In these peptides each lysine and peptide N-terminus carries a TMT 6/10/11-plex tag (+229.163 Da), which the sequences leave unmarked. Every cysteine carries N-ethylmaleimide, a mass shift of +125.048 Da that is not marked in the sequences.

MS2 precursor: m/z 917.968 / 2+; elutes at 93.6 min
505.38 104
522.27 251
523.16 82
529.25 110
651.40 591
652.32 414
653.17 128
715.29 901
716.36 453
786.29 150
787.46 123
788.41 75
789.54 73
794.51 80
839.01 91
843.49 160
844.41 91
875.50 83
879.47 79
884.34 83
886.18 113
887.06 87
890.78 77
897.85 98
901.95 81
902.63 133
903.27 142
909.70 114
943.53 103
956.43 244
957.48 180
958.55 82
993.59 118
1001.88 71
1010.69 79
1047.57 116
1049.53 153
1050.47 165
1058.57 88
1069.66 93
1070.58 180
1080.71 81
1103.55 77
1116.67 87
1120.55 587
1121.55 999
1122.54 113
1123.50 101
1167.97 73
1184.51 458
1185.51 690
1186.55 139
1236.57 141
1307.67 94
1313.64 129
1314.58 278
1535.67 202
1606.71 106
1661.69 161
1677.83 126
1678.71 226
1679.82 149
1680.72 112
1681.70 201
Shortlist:
* ACADAGLLDESFLR (confidence 99%)
Formula: C77[13C]4H128N19[15N]O26S
Calculated mass: 1833.9134 Da
Fragment assignments:
522.27  y4
523.16  y4 isotope
529.25  b2
651.40  y5
715.29  b4
716.36  b4 isotope
786.29  b5
843.49  b6
844.41  b6 isotope
879.47  y7
956.43  b7
957.48  b7 isotope
1049.53  y9
1069.66  b8
1103.55  y10-NH3
1120.55  y10
1184.51  b9
1313.64  b10

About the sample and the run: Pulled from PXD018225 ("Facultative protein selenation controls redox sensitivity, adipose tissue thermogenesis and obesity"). Source species: Mus musculus. Protein cleavage by trypsin. Acquisition: CID on LTQ Orbitrap Velos. Fragment tolerance: 0.5 m/z.